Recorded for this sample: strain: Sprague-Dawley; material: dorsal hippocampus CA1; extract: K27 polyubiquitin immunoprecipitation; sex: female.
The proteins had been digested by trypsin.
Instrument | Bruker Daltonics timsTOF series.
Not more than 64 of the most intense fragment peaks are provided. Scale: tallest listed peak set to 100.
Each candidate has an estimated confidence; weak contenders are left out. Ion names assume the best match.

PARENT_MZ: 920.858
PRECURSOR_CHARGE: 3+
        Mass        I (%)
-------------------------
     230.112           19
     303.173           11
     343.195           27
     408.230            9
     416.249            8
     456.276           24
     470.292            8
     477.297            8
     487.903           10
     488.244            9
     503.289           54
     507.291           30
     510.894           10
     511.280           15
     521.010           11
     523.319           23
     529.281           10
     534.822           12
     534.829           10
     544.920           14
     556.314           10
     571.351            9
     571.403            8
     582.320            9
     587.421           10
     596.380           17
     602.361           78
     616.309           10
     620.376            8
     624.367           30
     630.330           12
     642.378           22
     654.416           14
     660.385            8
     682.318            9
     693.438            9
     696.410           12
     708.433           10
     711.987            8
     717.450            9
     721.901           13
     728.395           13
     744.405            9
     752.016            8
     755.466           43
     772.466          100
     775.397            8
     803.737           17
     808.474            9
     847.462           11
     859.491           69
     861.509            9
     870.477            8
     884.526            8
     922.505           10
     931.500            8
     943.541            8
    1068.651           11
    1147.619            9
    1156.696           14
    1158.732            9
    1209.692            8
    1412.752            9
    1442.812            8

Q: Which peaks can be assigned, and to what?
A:
230.112 b2
303.173 y2
343.195 b3
456.276 b4
503.289 y4
534.822 y10-NH3^2
602.361 y5
624.367 b6-H2O
642.378 b6
660.385 y12^2
755.466 b7
772.466 y7
808.474 b8-H2O
847.462 y16^2
859.491 y8
1068.651 y10-NH3
1156.696 y11
1209.692 y24^2

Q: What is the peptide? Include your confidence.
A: {"TQILSVLAGLAAM(ox)VGYALLSGIVSIQR": 0.99}

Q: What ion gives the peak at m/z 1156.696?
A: The ion y11 accounts for m/z 1156.696: the last 11 residues (ALLSGIVSIQR), charge 1+.

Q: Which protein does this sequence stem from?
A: Metaxin-1 (Mtx1, A0A0G2JU49), residues 425 to 451 (not unique: other genes encoding it, 1).

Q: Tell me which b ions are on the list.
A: b2, b3, b4, b6 and b7.

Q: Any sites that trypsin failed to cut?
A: Missed sites: 0.